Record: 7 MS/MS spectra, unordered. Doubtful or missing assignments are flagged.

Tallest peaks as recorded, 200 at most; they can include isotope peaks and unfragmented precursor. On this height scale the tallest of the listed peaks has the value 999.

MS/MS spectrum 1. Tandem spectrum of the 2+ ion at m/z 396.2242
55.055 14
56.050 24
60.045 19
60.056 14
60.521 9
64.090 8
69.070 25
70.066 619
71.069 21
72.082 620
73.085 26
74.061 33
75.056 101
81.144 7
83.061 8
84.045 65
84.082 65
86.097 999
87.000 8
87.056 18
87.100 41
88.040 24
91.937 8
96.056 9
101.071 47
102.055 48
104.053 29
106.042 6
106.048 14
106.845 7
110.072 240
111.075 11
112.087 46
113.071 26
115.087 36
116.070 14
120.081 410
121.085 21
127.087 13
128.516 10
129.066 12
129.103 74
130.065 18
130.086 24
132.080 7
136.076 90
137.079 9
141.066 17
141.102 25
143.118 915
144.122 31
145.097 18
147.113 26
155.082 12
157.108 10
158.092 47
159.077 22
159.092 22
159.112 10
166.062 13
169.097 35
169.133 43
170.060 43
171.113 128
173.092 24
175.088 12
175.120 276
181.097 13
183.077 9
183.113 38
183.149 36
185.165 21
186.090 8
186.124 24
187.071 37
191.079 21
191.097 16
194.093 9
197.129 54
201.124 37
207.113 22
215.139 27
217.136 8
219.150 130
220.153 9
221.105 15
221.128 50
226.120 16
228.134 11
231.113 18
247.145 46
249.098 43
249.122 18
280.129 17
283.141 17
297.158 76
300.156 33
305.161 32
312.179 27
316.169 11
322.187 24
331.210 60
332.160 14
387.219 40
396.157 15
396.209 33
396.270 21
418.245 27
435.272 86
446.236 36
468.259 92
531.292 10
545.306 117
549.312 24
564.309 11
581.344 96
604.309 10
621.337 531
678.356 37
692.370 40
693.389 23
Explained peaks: 175.120: y1 +R; 322.187: y2 +F; 435.272: y3 +L; 564.309: y4 +E; 621.337: y5 +G; 171.113: b2 +GI; 228.134: b3 +G; 157.108: y1-H2O; 158.092: y1-NH3; 305.161: y2-NH3; 418.245: y3-NH3; 604.309: y5-NH3; 143.118: a2; 387.219: precursor-H2O^2; 159.077: internal GE-CO; 187.071: internal GE; 300.156: internal IGE; 84.045: immonium E-H2O; 86.097: immonium L/I; 102.055: immonium E; 112.087: immonium R-NH3; 120.081: immonium F; 87.100: immonium L/I isotope; 121.085: immonium F isotope; 144.122: a2 isotope
ID: GIGELFR - about even, 60%
Observed mass: 790.434 Da

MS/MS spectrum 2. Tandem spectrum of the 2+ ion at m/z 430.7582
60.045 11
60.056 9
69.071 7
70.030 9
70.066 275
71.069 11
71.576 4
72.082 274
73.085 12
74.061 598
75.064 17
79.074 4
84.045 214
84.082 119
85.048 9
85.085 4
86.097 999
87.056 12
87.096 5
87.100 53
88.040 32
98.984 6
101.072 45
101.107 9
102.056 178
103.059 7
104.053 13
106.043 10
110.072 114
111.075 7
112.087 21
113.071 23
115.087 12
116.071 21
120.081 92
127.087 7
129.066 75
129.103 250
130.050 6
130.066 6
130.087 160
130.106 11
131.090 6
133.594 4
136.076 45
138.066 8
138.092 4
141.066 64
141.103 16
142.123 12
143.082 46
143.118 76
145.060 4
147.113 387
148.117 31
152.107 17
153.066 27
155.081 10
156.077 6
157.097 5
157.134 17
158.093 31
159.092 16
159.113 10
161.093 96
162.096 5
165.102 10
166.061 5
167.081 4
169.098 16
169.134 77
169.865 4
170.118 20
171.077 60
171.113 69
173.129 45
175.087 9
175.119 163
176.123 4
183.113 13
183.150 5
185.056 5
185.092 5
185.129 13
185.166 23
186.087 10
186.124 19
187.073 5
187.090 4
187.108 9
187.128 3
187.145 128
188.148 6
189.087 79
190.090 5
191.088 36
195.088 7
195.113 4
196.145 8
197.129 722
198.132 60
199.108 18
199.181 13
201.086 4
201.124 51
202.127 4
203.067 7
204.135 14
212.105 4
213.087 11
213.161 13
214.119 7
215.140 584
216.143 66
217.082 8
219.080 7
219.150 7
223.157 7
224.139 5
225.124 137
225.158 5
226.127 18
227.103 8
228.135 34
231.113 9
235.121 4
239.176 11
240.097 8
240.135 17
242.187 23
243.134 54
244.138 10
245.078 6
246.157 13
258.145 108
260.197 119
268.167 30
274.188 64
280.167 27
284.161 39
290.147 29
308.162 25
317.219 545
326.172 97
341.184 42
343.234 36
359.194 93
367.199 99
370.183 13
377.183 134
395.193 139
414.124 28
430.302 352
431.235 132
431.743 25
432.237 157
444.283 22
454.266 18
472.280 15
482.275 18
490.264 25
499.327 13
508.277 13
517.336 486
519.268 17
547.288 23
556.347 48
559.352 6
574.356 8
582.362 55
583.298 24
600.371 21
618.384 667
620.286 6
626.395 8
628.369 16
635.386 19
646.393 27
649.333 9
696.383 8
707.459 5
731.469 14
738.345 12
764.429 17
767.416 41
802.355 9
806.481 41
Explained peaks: 147.113: y1 +K; 260.197: y2 +L; 317.219: y3 +G; 517.336: y5 +SL; 618.384: y6 +T; 731.469: y7 +L; 243.134: b2 +EL; 129.103: y1-H2O; 130.087: y1-NH3; 242.187: y2-H2O; 499.327: y5-H2O; 600.371: y6-H2O; 225.124: b2-H2O; 326.172: b3-H2O; 102.056: a1; 215.140: a2; 143.118: internal LG-CO; 161.093: internal TS-CO; 171.077: internal TS-H2O; 171.113: internal LG; 173.129: internal SL-CO; 183.113: internal SL-H2O; 189.087: internal TS; 201.124: internal SL; 240.135: internal SLG-H2O; 258.145: internal SLG; 359.194: internal TSLG; 60.045: immonium S; 74.061: immonium T; 84.045: immonium E-H2O; 84.082: immonium K-NH3; 86.097: immonium L/I; 101.107: immonium K; 75.064: immonium T isotope; 85.048: immonium E-H2O isotope; 85.085: immonium K-NH3 isotope; 87.100: immonium L/I isotope; 103.059: a1 isotope; 131.090: y1-NH3 isotope; 148.117: y1 isotope; 162.096: internal TS-CO isotope; 190.090: internal TS isotope; 202.127: internal SL isotope; 216.143: a2 isotope; 226.127: b2-H2O isotope; 244.138: b2 isotope
ID: ELTSLGLK - highly likely, 90%
PTMs: none
Molecular formula: C38H69N9O13
Calculated mass: 859.5015 Da
Observed mass: 859.502 Da

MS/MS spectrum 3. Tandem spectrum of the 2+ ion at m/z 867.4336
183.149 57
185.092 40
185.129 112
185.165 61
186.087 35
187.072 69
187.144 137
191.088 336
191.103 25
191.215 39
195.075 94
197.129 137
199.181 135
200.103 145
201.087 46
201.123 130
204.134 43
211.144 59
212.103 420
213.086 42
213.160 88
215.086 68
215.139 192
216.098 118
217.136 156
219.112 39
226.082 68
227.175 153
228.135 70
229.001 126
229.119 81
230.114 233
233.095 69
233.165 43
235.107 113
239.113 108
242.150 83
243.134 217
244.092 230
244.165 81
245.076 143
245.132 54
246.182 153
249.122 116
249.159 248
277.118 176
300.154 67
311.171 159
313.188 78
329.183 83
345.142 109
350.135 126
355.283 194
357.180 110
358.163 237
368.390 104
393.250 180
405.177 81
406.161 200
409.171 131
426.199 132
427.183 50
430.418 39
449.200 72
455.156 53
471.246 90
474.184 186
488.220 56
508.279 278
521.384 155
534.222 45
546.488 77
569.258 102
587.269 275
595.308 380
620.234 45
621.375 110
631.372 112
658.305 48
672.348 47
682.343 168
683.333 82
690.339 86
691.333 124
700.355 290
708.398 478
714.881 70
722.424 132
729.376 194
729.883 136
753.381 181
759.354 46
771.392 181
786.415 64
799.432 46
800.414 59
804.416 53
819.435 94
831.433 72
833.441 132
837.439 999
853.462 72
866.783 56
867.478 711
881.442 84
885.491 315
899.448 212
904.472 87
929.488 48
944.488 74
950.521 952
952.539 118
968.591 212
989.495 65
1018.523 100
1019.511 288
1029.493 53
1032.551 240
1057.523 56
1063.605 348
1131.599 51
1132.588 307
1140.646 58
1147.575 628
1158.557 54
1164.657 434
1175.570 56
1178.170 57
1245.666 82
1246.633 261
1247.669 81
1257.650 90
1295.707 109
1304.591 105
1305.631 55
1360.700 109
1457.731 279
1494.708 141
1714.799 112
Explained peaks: none
ID: no reliable match
Observed mass: 1732.853 Da

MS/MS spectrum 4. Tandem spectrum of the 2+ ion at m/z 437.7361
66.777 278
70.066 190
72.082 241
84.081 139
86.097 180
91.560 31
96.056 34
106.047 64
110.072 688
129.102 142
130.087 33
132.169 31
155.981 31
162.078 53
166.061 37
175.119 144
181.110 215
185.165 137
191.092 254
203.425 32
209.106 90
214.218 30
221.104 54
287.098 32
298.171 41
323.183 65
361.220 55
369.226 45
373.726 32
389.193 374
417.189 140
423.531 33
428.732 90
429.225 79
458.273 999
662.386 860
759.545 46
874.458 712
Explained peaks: none
ID: none found
Observed mass: 873.458 Da

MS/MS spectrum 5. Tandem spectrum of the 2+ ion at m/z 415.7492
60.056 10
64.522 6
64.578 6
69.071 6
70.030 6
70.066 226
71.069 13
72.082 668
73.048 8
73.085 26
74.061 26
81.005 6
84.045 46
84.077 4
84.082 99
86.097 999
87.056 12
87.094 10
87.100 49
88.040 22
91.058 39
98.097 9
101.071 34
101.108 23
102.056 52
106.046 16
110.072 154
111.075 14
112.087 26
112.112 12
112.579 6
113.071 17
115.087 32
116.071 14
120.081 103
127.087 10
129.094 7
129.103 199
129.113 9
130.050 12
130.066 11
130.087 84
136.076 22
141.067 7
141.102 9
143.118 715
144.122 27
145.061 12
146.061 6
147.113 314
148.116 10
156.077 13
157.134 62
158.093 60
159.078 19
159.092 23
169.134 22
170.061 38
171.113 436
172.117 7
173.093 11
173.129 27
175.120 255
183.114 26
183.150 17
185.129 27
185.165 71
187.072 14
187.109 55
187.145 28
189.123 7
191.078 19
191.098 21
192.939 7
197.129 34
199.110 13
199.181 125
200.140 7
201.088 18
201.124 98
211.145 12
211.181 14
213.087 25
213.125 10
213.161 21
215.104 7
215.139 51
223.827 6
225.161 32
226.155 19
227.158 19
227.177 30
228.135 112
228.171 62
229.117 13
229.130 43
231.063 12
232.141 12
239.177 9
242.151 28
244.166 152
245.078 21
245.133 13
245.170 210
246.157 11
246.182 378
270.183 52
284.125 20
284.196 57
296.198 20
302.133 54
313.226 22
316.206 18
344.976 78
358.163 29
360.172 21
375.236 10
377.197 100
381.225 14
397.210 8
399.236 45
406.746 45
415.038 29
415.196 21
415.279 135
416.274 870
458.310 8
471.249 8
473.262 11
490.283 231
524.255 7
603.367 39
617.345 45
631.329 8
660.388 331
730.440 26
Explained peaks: 175.120: y1 +R; 246.157: y2 +A; 377.197: y3 +M; 490.283: y4 +L; 603.367: y5 +L; 660.388: y6 +G; 171.113: b2 +GL; 228.135: b3 +G; 158.093: y1-NH3; 229.130: y2-NH3; 360.172: y3-NH3; 143.118: a2; 200.140: a3; 406.746: precursor-H2O^2; 199.181: internal LL-CO; 227.177: internal LL; 245.133: internal LM; 284.196: internal LGL; 86.097: immonium L/I; 112.087: immonium R-NH3; 129.113: immonium R; 87.100: immonium L/I isotope; 144.122: a2 isotope; 172.117: b2 isotope
ID: GLGLLMAR - highly likely, 90%
PTMs: none
Molecular formula: C36H67N11O9S
Calculated mass: 829.4844 Da
Observed mass: 829.484 Da

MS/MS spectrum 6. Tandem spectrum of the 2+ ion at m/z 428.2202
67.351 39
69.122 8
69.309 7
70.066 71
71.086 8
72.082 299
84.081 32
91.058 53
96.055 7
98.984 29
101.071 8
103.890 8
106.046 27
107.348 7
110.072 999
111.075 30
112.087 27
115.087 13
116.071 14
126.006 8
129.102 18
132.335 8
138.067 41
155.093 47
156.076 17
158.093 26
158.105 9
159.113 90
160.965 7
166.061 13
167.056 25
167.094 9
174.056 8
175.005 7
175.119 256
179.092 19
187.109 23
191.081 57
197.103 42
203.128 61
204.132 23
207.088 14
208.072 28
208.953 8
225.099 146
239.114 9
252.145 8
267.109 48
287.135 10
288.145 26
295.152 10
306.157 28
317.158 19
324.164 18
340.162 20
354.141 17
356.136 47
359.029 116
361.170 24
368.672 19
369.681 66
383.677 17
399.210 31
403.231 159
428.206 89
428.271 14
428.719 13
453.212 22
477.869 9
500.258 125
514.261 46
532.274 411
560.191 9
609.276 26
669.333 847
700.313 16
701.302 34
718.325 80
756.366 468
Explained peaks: 175.119: y1 +R; 403.231: y3 +VE; 532.274: y4 +E; 669.333: y5 +H; 756.366: y6 +S; 187.109: b2 +VS; 324.164: b3 +H; 453.212: b4 +E; 158.093: y1-NH3; 287.135: y2-NH3; 514.261: y4-H2O; 369.681: y6-H2O^2; 306.157: b3-H2O; 159.113: a2; 197.103: internal SH-CO; 207.088: internal SH-H2O; 225.099: internal SH; 239.114: internal HE-CO; 267.109: internal HE; 354.141: internal SHE; 72.082: immonium V; 110.072: immonium H; 112.087: immonium R-NH3; 111.075: immonium H isotope
ID: VSHEVER - highly likely, 85%
PTMs: none
Molecular formula: C35H58N12O13
Calculated mass: 854.4246 Da
Observed mass: 854.426 Da

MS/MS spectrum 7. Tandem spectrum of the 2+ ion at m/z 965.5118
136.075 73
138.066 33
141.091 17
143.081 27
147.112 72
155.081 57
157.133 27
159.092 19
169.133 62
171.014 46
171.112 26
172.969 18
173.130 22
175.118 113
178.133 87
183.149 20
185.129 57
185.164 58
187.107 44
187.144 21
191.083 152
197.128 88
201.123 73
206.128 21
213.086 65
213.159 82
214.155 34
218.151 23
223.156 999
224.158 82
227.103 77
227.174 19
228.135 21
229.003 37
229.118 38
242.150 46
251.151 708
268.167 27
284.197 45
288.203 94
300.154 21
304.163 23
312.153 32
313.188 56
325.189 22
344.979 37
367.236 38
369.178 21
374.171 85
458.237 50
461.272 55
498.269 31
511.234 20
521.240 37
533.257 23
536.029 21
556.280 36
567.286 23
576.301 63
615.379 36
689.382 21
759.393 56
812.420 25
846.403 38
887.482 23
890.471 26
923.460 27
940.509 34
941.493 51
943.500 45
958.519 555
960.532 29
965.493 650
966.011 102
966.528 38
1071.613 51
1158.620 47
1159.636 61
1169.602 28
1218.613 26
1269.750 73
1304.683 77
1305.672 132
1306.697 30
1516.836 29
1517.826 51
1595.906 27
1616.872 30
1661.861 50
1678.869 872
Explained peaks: none
ID: not identified
Observed mass: 1929.009 Da

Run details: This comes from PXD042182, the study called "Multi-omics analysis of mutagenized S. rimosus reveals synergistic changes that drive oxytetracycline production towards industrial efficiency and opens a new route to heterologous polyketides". This sample is of Streptomyces rimosus subsp. rimosus origin. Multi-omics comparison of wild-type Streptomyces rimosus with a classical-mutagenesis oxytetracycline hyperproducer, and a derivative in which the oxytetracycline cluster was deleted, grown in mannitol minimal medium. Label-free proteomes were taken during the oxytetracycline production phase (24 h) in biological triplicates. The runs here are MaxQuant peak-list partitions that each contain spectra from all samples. Enzymatic digestion was performed using trypsin. Tandem mass spectra were obtained on Q Exactive HF. The peak lists were processed by MaxQuant, which moves fragments of known charge to their 1+ m/z.